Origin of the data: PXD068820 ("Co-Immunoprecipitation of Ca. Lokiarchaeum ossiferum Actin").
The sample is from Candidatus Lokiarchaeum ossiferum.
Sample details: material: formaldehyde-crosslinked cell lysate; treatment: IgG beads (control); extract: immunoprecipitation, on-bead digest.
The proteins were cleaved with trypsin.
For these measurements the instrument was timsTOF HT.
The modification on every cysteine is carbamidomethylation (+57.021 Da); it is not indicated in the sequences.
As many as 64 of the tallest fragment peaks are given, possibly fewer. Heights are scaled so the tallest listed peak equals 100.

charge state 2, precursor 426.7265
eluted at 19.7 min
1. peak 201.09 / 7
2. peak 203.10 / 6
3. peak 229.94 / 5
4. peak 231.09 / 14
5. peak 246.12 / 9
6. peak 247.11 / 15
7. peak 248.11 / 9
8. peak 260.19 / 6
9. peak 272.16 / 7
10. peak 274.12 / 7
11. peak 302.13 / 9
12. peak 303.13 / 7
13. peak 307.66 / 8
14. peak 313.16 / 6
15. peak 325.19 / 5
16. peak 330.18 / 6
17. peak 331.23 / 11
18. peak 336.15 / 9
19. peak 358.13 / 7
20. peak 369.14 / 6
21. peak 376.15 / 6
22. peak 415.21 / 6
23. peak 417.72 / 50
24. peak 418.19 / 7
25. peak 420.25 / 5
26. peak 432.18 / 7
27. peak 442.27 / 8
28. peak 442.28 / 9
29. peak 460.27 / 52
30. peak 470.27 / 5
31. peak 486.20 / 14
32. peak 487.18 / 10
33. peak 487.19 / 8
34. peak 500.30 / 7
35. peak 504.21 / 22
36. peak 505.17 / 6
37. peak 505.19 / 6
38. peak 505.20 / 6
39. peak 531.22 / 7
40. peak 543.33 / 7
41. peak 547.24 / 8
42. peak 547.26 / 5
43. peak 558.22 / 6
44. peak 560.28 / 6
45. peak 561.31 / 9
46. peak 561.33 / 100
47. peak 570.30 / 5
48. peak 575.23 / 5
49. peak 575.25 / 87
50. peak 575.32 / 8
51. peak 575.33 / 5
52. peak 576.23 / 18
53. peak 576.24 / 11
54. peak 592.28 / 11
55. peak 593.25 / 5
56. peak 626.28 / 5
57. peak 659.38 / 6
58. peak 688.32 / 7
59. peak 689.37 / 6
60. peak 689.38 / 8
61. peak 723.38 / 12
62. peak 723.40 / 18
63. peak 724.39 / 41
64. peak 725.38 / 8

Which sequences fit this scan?
QYTEAIK, very high

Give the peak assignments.
- 201.09: internal EA
- 203.10: internal TE-CO
- 231.09: internal TE
- 272.16: y5-H2O++
- 274.12: b2-H2O
- 331.23: y3
- 376.15: b3-NH3
- 415.21: internal TEAI
- 417.72: parent-H2O++
- 442.27: y4-H2O
- 460.27: y4
- 504.21: b4-H2O
- 505.19: b4-NH3
- 561.33: y5
- 575.25: b5-H2O
- 576.23: b5-NH3
- 593.25: b5
- 688.32: b6-H2O
- 724.39: y6

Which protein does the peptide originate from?
Tetratricopeptide repeat protein (NEF87_002794, A0ABY6HSM3), residues 24 to 30.

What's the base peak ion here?
m/z 561.33 = y5; the last 5 residues (TEAIK), charge 1+.

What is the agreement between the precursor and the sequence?
Against the calculated m/z of 426.7267, the error is -0.5 ppm.